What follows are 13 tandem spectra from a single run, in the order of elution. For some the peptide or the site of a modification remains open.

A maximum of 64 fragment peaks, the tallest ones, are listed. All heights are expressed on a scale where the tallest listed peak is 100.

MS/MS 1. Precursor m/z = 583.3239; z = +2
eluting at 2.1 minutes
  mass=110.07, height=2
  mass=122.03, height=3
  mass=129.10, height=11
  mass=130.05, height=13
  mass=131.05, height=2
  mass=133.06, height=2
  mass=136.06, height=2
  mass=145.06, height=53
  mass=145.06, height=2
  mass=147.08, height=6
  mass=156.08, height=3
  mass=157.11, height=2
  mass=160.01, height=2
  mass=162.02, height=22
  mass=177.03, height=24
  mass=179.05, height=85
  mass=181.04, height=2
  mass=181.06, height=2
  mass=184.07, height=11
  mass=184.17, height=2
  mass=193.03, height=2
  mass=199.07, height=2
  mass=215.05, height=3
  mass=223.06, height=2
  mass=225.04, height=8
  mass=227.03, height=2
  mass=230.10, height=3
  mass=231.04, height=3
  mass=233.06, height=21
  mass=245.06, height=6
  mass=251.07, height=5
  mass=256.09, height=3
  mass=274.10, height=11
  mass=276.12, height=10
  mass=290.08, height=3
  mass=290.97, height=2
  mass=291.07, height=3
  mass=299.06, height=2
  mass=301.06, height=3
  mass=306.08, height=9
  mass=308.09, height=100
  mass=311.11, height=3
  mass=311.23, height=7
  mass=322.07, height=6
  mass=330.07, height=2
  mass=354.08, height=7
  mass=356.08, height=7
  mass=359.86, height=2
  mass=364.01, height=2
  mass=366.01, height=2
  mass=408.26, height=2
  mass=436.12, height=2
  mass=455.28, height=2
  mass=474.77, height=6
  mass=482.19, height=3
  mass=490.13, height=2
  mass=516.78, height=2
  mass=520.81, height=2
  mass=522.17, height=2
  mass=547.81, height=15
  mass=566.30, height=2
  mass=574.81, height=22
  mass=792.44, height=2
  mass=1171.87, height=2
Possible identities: no peptide assigned

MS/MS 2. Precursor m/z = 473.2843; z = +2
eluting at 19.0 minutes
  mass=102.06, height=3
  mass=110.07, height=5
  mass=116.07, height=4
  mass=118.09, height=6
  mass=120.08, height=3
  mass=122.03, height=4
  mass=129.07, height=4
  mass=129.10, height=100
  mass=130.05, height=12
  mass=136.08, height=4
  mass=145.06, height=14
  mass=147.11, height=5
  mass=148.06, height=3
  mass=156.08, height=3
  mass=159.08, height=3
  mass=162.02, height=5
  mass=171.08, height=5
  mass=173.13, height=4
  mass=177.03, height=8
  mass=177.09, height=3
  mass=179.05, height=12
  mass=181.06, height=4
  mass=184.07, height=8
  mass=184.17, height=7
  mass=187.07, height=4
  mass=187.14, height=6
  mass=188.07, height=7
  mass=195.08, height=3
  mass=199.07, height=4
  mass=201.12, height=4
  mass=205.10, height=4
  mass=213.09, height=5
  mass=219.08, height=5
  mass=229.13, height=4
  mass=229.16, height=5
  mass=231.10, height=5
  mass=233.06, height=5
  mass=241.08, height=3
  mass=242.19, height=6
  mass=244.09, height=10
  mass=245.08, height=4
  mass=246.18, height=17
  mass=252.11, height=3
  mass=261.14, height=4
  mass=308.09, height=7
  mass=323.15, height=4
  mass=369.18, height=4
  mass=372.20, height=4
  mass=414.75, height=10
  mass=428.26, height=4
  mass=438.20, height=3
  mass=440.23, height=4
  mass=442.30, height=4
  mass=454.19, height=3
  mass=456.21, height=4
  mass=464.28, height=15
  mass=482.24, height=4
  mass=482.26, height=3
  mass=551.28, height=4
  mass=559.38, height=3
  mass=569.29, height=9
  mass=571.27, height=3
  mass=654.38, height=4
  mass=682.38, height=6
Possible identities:
#1 EEKSIIKV: fair
Matched peaks: 102.06: a1, 118.09: y1, 229.16: y2-NH3, 231.10: a2, 241.08: b2-H2O, 246.18: y2, 369.18: b3-H2O, 414.75: b7 2+, 442.30: internal-KSII, 456.21: b4-H2O, 464.28: parent-H2O 2+, 559.38: y5, 569.29: b5-H2O, 682.38: b6-H2O

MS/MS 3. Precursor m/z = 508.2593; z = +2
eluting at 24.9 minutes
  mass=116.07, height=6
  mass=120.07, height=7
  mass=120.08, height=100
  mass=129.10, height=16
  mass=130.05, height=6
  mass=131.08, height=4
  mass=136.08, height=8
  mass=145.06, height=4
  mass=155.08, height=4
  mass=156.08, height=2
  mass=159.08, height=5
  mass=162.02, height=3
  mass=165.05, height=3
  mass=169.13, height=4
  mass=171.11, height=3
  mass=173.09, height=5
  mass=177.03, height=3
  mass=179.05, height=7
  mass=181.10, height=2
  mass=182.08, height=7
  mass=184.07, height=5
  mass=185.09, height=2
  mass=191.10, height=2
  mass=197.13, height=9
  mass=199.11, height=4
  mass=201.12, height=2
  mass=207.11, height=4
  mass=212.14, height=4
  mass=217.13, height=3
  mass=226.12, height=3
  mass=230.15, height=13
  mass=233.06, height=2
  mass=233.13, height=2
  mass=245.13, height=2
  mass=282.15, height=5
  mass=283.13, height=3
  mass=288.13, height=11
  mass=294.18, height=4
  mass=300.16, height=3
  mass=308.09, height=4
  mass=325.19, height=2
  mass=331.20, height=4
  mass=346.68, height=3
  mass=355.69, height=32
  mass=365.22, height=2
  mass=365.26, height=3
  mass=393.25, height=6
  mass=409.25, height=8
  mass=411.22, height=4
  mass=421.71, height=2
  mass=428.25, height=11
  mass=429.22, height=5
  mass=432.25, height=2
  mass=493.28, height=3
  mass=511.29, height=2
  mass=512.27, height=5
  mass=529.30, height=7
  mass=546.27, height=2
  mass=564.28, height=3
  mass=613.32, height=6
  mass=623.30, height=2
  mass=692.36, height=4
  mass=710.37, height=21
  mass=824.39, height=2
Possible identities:
#1 ASFPTTKTY: firm
Order taken from the database: A1-S2
Matched peaks: 120.08: Imm-F, 131.08: a2, 136.08: Imm-Y, 159.08: b2, 171.11: internal-PT-CO, 181.10: internal-PT-H2O, 182.08: y1, 199.11: internal-PT, 212.14: internal-TK-H2O, 217.13: internal-FP-CO, 230.15: internal-TK, 245.13: internal-FP, 282.15: internal-PTT-H2O, 283.13: y2, 288.13: b3-H2O, 300.16: internal-PTT, 331.20: internal-TTK, 346.68: y6-H2O 2+, 355.69: y6 2+, 411.22: y3, 428.25: internal-PTTK, 429.22: y7 2+, 432.25: internal-TTKT, 512.27: y4, 529.30: internal-PTTKT, 613.32: y5, 692.36: y6-H2O, 710.37: y6

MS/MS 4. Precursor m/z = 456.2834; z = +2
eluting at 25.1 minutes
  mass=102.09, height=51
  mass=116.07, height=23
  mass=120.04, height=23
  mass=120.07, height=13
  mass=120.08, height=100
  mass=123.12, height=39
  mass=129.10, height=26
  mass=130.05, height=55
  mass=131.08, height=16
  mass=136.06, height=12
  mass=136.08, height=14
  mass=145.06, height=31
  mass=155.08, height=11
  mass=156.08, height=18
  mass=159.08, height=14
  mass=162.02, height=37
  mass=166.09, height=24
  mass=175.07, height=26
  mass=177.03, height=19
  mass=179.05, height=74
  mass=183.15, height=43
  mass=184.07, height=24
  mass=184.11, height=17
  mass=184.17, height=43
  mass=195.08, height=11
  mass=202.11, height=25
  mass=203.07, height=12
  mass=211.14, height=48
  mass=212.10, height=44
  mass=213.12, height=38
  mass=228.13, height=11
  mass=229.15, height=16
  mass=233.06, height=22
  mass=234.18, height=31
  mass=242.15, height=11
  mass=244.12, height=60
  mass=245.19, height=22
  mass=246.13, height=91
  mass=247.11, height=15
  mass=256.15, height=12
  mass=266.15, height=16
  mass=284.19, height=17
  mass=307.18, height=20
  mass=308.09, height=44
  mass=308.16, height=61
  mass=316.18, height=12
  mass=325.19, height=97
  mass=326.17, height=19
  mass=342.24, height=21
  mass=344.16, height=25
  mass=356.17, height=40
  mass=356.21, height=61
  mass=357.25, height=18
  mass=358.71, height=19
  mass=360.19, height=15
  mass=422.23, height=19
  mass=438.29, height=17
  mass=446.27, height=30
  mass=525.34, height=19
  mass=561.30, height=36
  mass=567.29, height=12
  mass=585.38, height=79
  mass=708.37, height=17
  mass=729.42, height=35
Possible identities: not identified

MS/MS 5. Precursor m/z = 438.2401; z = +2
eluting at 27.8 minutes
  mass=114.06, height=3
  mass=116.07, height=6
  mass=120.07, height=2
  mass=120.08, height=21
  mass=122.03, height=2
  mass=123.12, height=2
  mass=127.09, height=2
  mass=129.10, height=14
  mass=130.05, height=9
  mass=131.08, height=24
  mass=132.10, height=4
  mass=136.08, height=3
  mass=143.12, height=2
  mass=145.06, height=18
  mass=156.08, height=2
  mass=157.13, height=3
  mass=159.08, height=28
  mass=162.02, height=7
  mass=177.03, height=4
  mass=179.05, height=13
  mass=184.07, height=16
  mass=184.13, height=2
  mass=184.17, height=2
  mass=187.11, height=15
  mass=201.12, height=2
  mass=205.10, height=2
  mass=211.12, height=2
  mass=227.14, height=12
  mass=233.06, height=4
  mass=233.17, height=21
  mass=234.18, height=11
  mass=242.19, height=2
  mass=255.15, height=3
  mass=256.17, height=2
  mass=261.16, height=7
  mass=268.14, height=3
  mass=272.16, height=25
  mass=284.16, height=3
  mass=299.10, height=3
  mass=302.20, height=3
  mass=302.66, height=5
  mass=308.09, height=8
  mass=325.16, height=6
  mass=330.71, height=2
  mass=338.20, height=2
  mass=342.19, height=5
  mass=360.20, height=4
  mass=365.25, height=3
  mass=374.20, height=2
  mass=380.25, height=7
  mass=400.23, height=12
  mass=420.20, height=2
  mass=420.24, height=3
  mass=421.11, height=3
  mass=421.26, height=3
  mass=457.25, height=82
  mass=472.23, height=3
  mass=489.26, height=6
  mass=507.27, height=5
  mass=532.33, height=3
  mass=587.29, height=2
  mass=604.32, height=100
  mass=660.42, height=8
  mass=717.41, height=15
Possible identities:
#1 SAIFGGARP: good
Order taken from the database: S1-A2, G6-R8
Matched peaks: 116.07: y1, 120.08: Imm-F, 131.08: a2, 159.08: b2, 205.10: internal-FG, 233.17: internal-IF-CO, 255.15: y2-NH3, 261.16: internal-IF, 272.16: b3, 302.66: y6 2+, 342.19: internal-GGAR, 400.23: y4, 457.25: y5, 587.29: y6-NH3, 604.32: y6, 717.41: y7

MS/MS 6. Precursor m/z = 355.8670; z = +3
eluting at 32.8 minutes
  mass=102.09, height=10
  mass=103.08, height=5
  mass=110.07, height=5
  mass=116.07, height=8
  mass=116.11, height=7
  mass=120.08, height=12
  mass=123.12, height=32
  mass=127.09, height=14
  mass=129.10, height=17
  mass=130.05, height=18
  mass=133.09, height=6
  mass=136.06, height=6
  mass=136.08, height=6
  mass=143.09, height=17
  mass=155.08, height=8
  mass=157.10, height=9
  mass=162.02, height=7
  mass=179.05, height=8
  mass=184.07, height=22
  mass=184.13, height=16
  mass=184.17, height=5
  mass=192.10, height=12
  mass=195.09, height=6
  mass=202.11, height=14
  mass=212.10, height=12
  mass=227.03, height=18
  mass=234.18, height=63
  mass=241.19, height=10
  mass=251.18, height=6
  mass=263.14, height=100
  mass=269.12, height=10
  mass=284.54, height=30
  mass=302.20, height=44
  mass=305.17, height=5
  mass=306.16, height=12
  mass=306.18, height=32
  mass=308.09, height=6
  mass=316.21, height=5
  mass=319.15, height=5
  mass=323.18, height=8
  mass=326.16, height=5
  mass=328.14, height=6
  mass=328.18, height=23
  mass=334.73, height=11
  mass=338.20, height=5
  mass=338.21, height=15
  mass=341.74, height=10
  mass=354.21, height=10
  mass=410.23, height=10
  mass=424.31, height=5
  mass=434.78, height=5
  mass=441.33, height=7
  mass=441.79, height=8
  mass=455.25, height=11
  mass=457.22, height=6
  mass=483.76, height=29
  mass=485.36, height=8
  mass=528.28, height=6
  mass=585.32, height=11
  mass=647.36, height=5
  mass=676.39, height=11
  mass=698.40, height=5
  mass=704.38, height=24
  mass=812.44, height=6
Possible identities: unknown

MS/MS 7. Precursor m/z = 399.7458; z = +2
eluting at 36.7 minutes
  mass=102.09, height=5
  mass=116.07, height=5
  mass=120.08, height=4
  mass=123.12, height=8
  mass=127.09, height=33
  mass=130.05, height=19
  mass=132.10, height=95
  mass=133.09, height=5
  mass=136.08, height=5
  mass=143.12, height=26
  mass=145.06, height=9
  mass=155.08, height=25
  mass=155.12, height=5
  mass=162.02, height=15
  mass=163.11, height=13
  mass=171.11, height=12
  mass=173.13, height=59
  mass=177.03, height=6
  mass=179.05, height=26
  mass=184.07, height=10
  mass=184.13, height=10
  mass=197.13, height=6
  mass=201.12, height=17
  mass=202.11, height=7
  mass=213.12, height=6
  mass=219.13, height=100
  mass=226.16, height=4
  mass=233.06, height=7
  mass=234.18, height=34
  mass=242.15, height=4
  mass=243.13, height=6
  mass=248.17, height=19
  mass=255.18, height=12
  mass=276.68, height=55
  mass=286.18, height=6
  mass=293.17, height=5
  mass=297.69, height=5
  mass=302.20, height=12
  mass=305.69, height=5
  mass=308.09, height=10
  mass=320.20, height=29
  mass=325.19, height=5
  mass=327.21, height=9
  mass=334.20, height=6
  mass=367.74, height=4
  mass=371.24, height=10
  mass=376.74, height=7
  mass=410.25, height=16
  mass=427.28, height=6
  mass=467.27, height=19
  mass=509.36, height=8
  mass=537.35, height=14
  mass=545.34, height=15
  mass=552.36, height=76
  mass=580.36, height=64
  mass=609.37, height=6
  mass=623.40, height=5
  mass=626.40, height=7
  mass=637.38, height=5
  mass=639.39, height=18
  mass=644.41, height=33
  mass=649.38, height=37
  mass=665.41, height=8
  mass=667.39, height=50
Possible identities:
#1 GPVRGISI: firm
Order taken from the database: none
Matched peaks: 127.09: a2, 132.10: y1, 143.12: internal-GI-CO, 155.08: b2, 171.11: internal-GI, 197.13: internal-PV, 201.12: y2-H2O, 219.13: y2, 226.16: a3, 325.19: b7-H2O 2+, 327.21: internal-RGI, 334.20: b7 2+, 371.24: y7 2+, 410.25: b4, 467.27: b5, 545.34: y5, 552.36: a6, 580.36: b6, 626.40: y6-H2O, 639.39: a7, 644.41: y6, 649.38: b7-H2O, 667.39: b7

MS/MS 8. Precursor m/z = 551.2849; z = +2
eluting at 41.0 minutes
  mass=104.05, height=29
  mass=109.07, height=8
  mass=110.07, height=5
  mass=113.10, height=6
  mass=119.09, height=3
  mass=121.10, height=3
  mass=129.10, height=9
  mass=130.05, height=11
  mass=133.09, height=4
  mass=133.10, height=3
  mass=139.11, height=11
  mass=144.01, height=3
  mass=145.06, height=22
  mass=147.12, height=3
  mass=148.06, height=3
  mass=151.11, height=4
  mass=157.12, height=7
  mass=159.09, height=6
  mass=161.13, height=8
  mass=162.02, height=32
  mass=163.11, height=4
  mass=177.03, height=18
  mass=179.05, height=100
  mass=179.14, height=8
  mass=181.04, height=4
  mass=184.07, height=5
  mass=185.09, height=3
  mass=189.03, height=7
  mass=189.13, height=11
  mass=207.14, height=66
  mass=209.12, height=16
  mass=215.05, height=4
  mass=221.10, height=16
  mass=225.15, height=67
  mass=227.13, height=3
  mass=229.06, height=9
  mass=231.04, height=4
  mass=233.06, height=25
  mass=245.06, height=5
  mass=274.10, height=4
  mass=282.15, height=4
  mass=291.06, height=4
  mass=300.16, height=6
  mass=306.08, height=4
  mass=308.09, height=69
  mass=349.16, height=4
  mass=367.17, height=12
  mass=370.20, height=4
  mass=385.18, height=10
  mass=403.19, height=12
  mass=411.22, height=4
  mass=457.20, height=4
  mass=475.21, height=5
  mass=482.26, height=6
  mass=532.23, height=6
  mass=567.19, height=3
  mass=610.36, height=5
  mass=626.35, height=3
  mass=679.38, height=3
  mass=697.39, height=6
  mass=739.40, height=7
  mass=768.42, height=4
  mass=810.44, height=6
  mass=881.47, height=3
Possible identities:
#1 (ac)-AASKPIEAAMA: fair
Matched peaks: 104.05: Imm-M, 185.09: b2, 221.10: y2, 370.20: b7 2+, 610.36: b6, 739.40: b7, 810.44: b8, 881.47: b9

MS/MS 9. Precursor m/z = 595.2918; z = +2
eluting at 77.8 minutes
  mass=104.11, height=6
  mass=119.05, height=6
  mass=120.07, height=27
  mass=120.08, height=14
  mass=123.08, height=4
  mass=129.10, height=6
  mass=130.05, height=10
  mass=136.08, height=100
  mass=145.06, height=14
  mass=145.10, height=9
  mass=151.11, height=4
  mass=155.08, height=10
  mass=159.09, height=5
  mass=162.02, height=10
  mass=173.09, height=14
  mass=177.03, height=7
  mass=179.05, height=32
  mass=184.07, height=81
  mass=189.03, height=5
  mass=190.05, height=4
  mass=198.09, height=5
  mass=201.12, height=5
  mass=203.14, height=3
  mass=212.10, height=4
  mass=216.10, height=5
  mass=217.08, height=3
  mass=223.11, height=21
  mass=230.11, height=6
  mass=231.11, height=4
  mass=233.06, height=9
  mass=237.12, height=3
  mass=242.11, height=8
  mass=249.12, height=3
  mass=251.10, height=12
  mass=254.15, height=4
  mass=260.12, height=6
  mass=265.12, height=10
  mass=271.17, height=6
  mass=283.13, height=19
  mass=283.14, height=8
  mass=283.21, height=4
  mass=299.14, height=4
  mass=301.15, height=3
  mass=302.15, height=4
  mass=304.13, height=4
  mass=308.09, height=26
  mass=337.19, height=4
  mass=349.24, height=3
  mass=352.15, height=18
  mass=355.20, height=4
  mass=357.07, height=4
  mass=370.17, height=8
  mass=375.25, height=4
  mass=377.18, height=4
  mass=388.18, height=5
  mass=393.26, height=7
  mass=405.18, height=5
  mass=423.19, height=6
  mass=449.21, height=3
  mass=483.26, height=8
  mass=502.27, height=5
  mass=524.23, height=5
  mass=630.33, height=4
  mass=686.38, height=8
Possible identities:
#1 ATQSLFTASYT: good
Order taken from the database: A1-T2, L5-S9
Matched peaks: 120.07: y1, 120.08: Imm-F, 136.08: Imm-Y, 145.10: a2, 155.08: b2-H2O, 173.09: b2, 198.09: internal-QS-H2O, 201.12: internal-SL, 212.10: internal-TQ-H2O, 216.10: internal-QS, 223.11: internal-SY-CO, 230.11: internal-TQ, 231.11: internal-FT-H2O, 242.11: internal-TAS-H2O, 249.12: internal-FT, 251.10: internal-SY, 260.12: internal-TAS, 265.12: y2-H2O, 283.13: y2, 283.14: b3-H2O, 301.15: b3, 352.15: y3-H2O, 370.17: b4-H2O, 388.18: b4, 423.19: y4-H2O, 483.26: b5-H2O, 524.23: y5-H2O, 630.33: b6-H2O

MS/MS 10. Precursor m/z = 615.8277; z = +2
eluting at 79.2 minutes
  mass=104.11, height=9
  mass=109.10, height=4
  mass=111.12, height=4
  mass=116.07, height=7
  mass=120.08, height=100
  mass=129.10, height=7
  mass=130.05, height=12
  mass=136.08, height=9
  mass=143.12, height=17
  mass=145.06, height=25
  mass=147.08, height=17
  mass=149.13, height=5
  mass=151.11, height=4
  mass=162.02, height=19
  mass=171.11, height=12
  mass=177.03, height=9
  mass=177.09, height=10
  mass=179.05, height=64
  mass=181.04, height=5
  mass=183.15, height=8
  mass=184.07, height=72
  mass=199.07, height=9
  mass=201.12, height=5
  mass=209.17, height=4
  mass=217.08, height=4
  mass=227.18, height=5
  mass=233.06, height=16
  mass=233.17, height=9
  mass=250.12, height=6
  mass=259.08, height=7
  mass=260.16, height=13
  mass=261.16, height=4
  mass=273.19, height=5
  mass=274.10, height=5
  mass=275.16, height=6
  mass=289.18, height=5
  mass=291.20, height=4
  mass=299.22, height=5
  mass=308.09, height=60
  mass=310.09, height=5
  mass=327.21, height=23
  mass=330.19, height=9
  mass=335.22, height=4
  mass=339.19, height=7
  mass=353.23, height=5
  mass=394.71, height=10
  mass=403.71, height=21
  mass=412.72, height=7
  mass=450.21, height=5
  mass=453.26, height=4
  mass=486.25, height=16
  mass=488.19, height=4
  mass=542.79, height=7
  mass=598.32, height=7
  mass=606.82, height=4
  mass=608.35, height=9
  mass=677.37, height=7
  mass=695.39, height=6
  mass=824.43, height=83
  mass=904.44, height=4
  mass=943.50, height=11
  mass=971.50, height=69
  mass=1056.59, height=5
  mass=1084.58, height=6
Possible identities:
#1 RVAPPSSEFIGA: good
Order taken from the database: R1-A3, P4-S6, G11-A12
Matched peaks: 120.08: Imm-F, 143.12: internal-VA-CO, 147.08: y2, 171.11: internal-VA, 199.07: internal-SE-H2O, 217.08: internal-SE, 233.17: internal-FI-CO, 260.16: y3, 261.16: internal-FI, 299.22: a3, 327.21: b3, 339.19: b7-H2O 2+, 403.71: b8-H2O 2+, 412.72: b8 2+, 486.25: b9 2+, 542.79: b10 2+, 606.82: parent-H2O 2+, 608.35: b6, 677.37: b7-H2O, 695.39: b7, 824.43: b8, 904.44: y9, 943.50: a9, 971.50: b9, 1056.59: a10, 1084.58: b10

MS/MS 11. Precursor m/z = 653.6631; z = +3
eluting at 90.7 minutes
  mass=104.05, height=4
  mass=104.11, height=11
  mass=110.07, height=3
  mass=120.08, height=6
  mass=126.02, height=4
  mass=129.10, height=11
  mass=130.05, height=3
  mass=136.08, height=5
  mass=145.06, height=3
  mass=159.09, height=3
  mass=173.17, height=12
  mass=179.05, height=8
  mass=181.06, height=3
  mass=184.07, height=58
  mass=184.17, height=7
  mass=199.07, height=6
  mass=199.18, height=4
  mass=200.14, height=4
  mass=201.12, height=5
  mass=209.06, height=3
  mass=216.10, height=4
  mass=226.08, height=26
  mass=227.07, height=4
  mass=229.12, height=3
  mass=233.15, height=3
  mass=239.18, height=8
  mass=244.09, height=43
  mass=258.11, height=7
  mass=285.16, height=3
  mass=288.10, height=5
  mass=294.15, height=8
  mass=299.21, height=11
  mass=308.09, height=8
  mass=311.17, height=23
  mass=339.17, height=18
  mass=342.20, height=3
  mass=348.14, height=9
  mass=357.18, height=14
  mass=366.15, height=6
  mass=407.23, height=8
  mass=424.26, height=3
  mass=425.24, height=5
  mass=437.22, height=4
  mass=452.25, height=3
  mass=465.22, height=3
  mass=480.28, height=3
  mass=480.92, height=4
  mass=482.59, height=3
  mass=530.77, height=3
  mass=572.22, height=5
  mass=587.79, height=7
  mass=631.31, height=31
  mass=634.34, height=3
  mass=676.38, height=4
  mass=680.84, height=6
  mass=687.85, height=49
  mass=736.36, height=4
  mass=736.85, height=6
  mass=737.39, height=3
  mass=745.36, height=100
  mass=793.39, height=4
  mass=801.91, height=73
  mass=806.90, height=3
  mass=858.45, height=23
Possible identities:
#1 ENIIDLSNANRCLQARE: good
Order taken from the database: E1-N2, A9-E17
Matched peaks: 130.05: y1-H2O, 201.12: internal-LS, 216.10: a2, 226.08: b2-H2O, 227.07: b2-NH3, 229.12: internal-ID, 244.09: b2, 339.17: b3-H2O, 342.20: internal-IID, 357.18: b3, 452.25: b4-H2O, 530.77: y9 2+, 587.79: y10 2+, 631.31: y11 2+, 687.85: y12 2+, 736.36: y13-H2O 2+, 736.85: y13-NH3 2+, 745.36: y13 2+, 793.39: y14-NH3 2+, 801.91: y14 2+, 858.45: y15 2+

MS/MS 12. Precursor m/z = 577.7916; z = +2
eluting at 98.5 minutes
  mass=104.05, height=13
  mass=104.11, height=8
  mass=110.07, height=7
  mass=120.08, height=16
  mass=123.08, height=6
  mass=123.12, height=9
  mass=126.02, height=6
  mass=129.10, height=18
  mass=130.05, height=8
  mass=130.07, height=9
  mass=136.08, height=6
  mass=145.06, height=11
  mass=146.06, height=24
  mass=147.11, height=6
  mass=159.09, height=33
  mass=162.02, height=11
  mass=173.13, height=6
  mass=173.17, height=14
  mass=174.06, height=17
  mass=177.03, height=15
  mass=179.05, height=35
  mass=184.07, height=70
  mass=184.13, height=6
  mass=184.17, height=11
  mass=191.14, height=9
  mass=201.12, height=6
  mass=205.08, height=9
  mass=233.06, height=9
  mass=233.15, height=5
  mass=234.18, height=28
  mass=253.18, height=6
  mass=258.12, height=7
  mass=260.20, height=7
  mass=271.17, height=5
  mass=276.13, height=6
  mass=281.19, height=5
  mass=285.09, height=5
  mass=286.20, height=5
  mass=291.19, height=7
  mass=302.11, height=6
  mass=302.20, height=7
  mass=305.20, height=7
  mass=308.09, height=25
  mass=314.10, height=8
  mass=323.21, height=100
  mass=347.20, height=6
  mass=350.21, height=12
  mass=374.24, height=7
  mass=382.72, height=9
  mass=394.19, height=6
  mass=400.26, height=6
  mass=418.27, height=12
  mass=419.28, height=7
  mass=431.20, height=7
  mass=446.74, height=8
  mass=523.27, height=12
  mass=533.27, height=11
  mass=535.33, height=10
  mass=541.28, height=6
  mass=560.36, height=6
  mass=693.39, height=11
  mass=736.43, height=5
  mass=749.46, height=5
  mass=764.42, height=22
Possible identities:
#1 (ac)-MHRLLAWDA: tentative
Matched peaks: 104.05: Imm-M, 110.07: Imm-H, 146.06: a1, 159.09: Imm-W, 174.06: b1, 205.08: y2, 347.20: b5 2+, 382.72: b6 2+, 533.27: b8 2+, 693.39: b5, 736.43: a6, 764.42: b6

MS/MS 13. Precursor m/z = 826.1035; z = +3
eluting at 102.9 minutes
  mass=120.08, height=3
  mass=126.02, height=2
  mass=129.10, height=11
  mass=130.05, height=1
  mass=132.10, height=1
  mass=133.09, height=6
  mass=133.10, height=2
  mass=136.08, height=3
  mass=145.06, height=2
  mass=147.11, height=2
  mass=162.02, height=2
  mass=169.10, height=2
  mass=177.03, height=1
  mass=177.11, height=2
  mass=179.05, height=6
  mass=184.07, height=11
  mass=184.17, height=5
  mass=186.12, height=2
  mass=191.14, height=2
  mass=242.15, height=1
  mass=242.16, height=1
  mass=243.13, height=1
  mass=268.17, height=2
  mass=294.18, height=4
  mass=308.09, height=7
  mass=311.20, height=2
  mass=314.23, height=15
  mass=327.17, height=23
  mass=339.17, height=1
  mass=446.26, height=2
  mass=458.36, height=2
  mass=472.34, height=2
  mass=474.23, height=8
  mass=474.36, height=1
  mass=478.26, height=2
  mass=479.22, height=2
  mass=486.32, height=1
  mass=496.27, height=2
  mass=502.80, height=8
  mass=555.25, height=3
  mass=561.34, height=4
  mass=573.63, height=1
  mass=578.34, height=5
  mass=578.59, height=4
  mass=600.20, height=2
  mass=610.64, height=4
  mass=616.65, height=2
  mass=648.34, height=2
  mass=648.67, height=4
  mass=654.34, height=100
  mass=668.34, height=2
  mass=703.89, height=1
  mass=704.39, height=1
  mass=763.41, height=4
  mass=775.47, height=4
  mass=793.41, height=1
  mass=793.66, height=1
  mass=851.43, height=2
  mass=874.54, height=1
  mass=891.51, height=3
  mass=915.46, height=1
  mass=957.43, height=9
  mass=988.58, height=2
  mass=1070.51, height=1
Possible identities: no reliable match

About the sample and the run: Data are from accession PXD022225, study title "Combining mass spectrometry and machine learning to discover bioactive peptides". Material from Mus musculus was analysed. Recorded for this sample: material: liver; strain: C57BL/KS; genotype: Lepr db/+; health: lean control; time: age 15 weeks. The analysis was done without digesting the sample with a protease. The fragmentation method was HCD.